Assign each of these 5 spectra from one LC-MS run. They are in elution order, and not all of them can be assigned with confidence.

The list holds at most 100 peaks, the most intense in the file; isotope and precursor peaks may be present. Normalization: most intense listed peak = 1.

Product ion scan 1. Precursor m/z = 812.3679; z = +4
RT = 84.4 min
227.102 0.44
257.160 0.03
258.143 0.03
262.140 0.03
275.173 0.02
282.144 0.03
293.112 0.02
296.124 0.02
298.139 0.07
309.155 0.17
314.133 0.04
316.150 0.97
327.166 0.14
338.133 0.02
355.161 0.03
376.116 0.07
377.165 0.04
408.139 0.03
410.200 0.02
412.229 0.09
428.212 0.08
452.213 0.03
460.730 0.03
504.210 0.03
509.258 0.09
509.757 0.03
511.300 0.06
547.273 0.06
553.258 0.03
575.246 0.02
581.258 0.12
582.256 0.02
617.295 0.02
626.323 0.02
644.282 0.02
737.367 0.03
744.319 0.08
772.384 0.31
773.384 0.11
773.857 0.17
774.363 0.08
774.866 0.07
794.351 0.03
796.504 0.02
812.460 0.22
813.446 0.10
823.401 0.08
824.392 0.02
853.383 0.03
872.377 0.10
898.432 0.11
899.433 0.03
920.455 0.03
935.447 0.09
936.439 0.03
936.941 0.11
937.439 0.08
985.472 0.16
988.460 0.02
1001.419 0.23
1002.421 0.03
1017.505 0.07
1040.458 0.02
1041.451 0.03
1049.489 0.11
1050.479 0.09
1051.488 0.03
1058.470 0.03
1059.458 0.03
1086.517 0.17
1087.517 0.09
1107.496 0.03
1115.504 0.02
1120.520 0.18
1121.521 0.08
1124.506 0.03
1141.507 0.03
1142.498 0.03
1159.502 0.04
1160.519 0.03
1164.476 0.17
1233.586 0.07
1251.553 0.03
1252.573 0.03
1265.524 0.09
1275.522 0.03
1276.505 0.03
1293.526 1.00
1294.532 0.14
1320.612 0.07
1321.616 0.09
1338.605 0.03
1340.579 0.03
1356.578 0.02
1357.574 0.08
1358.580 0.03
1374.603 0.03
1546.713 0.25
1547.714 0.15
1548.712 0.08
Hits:
1. TNSDSALHQSTMTPTQPESFTSGSQDVHQK [good]
Modified residues: none
Stretches of unproven order: T1-L7, H8-S10, T11-T13, P14-Q16, P17-E18, G23-Q25, Q29-K30
Fragment annotation: 257.160 -> y2-H2O; 258.143 -> y2-NH3; 275.173 -> y2; 296.124 -> internal PES-H2O; 309.155 -> internal PTQ-H2O; 314.133 -> internal PES; 327.166 -> internal PTQ; 355.161 -> internal QPE; 412.229 -> y3; 428.212 -> internal TPTQ; 511.300 -> y4; 553.258 -> internal PTQPE; 617.295 -> y11^2; 626.323 -> y5; 737.367 -> y6-NH3; 773.857 -> y14^2; 774.363 -> y14^2 iso1; 774.866 -> y14^2 iso2; 823.401 -> y7-H2O; 824.392 -> y7-NH3; 853.383 -> y23^3; 898.432 -> y8; 899.433 -> y8 iso1; 936.941 -> y17^2; 937.439 -> y17^2 iso1; 985.472 -> y9; 1041.451 -> b10; 1086.517 -> y10; 1087.517 -> y10 iso1; 1124.506 -> b11-H2O; 1233.586 -> y11; 1320.612 -> y12; 1321.616 -> y12 iso1; 1356.578 -> b13-H2O; 1357.574 -> b13-NH3; 1358.580 -> b13-NH3 iso1; 1374.603 -> b13; 1546.713 -> y14; 1547.714 -> y14 iso1; 1548.712 -> y14 iso2

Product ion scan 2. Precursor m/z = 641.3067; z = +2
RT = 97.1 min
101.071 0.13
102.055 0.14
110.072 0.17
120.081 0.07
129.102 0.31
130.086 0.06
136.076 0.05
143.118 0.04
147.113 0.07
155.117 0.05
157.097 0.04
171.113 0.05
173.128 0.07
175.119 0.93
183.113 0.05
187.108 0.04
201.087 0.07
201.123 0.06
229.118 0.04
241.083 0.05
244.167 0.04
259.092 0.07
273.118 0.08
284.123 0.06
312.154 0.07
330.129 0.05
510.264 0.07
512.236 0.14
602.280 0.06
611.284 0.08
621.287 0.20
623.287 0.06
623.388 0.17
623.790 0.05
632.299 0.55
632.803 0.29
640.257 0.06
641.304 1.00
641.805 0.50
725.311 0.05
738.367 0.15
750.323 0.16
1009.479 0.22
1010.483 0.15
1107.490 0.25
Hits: unidentified

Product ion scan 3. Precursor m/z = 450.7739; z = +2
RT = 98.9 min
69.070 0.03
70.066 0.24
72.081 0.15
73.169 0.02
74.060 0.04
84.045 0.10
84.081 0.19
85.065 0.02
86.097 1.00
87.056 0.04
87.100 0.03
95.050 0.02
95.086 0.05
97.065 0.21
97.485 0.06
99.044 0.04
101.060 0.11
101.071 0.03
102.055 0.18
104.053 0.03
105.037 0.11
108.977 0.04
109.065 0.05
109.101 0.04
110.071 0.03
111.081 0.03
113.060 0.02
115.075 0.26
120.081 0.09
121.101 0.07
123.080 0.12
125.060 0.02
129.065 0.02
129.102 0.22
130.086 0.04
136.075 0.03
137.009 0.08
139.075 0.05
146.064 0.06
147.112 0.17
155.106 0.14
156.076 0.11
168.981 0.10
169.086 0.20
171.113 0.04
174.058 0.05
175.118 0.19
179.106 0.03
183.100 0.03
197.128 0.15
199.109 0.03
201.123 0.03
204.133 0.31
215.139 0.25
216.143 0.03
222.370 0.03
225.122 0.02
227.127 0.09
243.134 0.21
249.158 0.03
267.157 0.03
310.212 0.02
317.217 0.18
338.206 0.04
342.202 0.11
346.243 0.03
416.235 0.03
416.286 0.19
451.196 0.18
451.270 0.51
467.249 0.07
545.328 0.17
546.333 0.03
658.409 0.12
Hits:
1. ELLEVIGK [good]
Modified residues: none
Stretches of unproven order: E1-L2
Fragment annotation: 72.081 -> immonium V; 84.045 -> immonium E-H2O; 84.081 -> immonium K-NH3; 86.097 -> immonium L/I; 87.100 -> immonium L/I iso1; 102.055 -> a1; 129.102 -> y1-H2O; 130.086 -> y1-NH3; 147.112 -> y1; 171.113 -> internal IG; 204.133 -> y2; 215.139 -> a2; 216.143 -> a2 iso1; 225.122 -> b2-H2O; 243.134 -> b2; 317.217 -> y3; 338.206 -> b3-H2O; 342.202 -> internal LEV; 416.286 -> y4; 467.249 -> b4-H2O; 545.328 -> y5; 546.333 -> y5 iso1; 658.409 -> y6

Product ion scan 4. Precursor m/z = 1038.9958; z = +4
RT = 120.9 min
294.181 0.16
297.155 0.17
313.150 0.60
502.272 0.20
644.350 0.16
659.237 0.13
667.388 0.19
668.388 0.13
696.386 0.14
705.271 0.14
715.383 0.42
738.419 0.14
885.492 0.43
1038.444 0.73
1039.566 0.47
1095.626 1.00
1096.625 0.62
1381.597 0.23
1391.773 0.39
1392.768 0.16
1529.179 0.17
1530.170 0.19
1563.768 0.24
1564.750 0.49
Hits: no reliable match

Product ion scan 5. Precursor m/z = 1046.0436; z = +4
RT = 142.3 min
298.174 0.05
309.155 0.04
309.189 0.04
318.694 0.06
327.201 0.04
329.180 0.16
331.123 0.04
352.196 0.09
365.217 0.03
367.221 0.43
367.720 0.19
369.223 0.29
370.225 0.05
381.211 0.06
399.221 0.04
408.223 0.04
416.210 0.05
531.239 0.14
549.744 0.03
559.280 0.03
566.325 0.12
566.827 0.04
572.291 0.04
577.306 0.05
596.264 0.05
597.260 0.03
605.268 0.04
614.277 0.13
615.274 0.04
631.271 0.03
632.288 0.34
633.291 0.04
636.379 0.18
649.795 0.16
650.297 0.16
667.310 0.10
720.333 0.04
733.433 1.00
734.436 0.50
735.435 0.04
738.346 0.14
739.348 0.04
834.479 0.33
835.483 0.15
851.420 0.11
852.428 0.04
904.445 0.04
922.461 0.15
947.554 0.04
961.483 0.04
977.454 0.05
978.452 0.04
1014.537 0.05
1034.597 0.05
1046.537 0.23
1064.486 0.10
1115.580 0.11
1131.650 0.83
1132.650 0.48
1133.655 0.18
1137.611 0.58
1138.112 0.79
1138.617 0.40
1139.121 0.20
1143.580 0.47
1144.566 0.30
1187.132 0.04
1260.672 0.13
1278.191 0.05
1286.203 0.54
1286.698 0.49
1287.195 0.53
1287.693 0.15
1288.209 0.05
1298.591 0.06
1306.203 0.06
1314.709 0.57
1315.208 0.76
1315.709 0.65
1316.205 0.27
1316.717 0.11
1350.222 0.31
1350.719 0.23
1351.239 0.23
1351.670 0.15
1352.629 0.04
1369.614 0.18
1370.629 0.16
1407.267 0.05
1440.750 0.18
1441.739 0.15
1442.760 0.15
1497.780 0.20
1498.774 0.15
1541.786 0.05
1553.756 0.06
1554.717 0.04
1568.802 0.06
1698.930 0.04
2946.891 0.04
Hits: no confident match

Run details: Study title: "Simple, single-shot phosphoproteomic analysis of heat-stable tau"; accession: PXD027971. Organisms in this study: Macaca mulatta and Rattus norvegicus. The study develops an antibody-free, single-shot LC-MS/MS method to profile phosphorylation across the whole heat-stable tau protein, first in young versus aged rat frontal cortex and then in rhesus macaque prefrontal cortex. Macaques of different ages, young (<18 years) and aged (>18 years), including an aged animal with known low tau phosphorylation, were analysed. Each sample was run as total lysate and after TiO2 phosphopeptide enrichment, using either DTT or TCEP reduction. The digesting enzyme was trypsin. MS used: Q Exactive.